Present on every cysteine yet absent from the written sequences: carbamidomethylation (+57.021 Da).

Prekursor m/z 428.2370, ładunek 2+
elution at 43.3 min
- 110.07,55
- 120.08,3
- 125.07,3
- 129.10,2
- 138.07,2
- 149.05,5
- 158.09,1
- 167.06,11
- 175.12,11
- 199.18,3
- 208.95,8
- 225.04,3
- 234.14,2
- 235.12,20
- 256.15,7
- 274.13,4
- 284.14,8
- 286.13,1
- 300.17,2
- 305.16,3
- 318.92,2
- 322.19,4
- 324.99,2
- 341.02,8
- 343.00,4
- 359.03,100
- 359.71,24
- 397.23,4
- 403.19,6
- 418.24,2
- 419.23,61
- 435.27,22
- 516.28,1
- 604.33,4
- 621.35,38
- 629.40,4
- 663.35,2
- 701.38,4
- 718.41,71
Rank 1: HPWLFR
Estimated confidence: 0.99
Modified residues: none
Calculated monoisotopic mass: 854.4551 Da
Mass error: +5.0 ppm
Explained intensity: 68%
Bonds covered: 5 of 5
Protein: von Hippel-Lindau-like protein (VHLL, Q6RSH7)
Neutral mass: 854.459 Da
Order not shown by the fragments: none
Peak labels: 110.07 H immonium, 120.08 F immonium, 158.09 y1-NH3, 175.12 y1, 235.12 b2, 256.15 int(PW-CO), 284.14 int(PW), 300.17 int(WL), 305.16 y2-NH3, 322.19 y2, 359.71 y5^2, 397.23 int(PWL), 403.19 b3-H2O, 418.24 y3-NH3, 419.23 prec-H2O^2, 435.27 y3, 604.33 y4-NH3, 621.35 y4, 663.35 b5-H2O, 701.38 y5-NH3, 718.41 y5

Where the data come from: The sample under study is from Homo sapiens. Frag. method: HCD.